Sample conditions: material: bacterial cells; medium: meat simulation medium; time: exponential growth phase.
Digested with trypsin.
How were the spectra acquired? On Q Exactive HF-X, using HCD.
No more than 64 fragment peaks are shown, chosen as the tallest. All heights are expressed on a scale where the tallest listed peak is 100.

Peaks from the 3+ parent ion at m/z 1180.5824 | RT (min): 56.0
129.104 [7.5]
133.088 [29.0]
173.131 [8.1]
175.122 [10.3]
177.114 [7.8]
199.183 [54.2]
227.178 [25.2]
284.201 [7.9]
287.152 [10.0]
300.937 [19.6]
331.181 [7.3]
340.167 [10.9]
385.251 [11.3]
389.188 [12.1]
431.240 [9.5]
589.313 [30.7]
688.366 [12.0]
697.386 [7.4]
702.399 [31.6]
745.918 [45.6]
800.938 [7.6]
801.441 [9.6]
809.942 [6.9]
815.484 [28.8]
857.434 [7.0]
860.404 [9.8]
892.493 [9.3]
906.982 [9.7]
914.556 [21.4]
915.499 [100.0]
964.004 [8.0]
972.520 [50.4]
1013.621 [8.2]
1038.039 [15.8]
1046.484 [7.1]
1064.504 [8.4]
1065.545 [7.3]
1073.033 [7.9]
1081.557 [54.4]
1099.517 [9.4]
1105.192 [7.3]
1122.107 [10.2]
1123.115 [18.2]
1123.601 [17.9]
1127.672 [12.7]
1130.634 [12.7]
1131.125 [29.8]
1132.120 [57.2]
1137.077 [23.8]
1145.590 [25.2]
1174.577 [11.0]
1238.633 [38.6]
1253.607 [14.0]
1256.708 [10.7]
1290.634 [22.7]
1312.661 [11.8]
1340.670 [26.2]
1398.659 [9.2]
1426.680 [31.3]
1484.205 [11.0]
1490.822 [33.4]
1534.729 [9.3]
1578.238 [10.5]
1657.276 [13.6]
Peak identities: [(175.122, "y1"), (199.183, "a2"), (227.178, "b2"), (284.201, "b3"), (340.167, "internal-PNQ"), (385.251, "b4"), (431.240, "y5"), (589.313, "y7"), (688.366, "b7"), (697.386, "y14(2+)"), (702.399, "y8"), (745.918, "y15(2+)"), (800.938, "y16-18(2+)"), (801.441, "y16-17(2+)"), (809.942, "y16(2+)"), (815.484, "y9"), (860.404, "b9"), (906.982, "y18-17(2+)"), (914.556, "y10"), (915.499, "y18(2+)"), (964.004, "y19-17(2+)"), (972.520, "y19(2+)"), (1013.621, "y11"), (1038.039, "y20(2+)"), (1046.484, "b11-18"), (1064.504, "b11"), (1073.033, "y21-17(2+)"), (1081.557, "y21(2+)"), (1105.192, "y32(3+)"), (1127.672, "y12"), (1137.077, "y22-17(2+)"), (1145.590, "y22(2+)"), (1174.577, "parent-18(3+)"), (1238.633, "y23(2+)"), (1256.708, "y13"), (1340.670, "y25(2+)"), (1426.680, "y27(2+)"), (1484.205, "y28(2+)"), (1490.822, "y15"), (1534.729, "y29(2+)"), (1578.238, "y30(2+)"), (1657.276, "y32(2+)")]
Sequences that fit: {"LIGTSTDGDGFWQSMNPNQPHENVVILGTGGAAR": "99%"}
Mods: none
Monoisotopic mass: 3538.6899 Da
Intensity explained: 72%
Backbone bonds with an ion: 25 of 33